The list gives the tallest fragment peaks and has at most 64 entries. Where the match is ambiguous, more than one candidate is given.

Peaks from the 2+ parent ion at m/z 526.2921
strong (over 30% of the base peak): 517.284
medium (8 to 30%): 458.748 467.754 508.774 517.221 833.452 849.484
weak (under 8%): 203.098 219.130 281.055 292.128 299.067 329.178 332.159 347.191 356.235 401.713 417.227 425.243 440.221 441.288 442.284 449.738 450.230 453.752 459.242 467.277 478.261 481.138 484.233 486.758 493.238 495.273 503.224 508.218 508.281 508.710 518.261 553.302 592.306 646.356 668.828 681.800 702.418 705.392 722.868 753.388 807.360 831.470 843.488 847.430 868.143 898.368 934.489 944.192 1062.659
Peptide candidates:
1. TTFKNLQTV (99%)
Error: -1.2 ppm
Intensity explained: 67%
Backbone bonds with an ion: 7 of 8
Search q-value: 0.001
Observed mass: 1050.570 Da
Order not shown by the fragments: none
Ions assigned: 219.13: y2 +TV; 347.19: y3 +Q; 702.42: y6 +KNL; 849.48: y7 +F; 425.24: y7^2+; 478.26: b4; 592.31: b5 +N; 705.39: b6 +L; 833.45: b7 +Q; 417.23: b7^2+; 934.49: b8 +T; 467.75: b8^2+; 329.18: y3-18; 831.47: y7-18; 332.16: b3-18; 458.75: b8-18^2+; 459.24: b8-17^2+; 517.28: parent-18^2+

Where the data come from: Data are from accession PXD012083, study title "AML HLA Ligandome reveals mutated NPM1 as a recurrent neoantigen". The sample material stems from Homo sapiens. The study profiles HLA class I and class II (HLA-DR) ligandomes of primary acute myeloid leukemia tumor samples and two AML cell lines to look for endogenous neoantigens from recurrent shared mutations such as NPM1. Thirteen patient PBMC samples were each measured three times with complementary acquisition methods on an Orbitrap Elite, and the cell lines were measured on a Fusion Lumos. The workflow contained no protease digestion step. How were the ions fragmented? By CID.